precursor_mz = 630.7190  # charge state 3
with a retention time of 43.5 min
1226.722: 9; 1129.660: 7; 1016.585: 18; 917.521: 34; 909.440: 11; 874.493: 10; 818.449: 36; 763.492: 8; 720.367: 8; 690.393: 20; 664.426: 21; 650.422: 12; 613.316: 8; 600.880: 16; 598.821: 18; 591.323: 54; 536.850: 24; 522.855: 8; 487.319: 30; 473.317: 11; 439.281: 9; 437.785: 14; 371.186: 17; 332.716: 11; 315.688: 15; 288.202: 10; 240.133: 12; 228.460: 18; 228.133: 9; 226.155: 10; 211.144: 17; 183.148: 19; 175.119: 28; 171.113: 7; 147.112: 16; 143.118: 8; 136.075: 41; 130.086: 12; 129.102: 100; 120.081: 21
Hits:
1. RGPKPKPLVVQVPTFAR (high, 99%)
Molecular formula: C88H148N26O20
Theoretical neutral mass: 1889.1363 Da
Intensity explained: 55%
Backbone bonds with an ion: 9 of 16
Source protein: E3 SUMO-protein ligase CBX4 (CBX4, O00257)
Position in protein: 72-88
Taxon: Homo sapiens
Observed mass: 1889.135 Da
Peak identities: 120.08 = Imm-F, 175.12 = y1, 183.15 = internal PL-28, 211.14 = internal PL, 226.16 = internal PK, 228.13 = internal VQ, 332.72 = b6^2+, 437.79 = b8^2+, 439.28 = b4, 487.32 = b9^2+, 536.85 = b10^2+, 591.32 = y5, 600.88 = b11^2+, 650.42 = b12^2+, 664.43 = b6, 690.39 = y6, 818.45 = y7, 917.52 = y8, 1016.59 = y9, 1129.66 = y10, 1226.72 = y11

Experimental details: This sample is of Homo sapiens origin. The sample: strain: HEK-293T; material: nuclear extract; extract: mNeonGreen-Trap immunoprecipitation. Enzyme: trypsin. Setup: Orbitrap Exploris 480, HCD.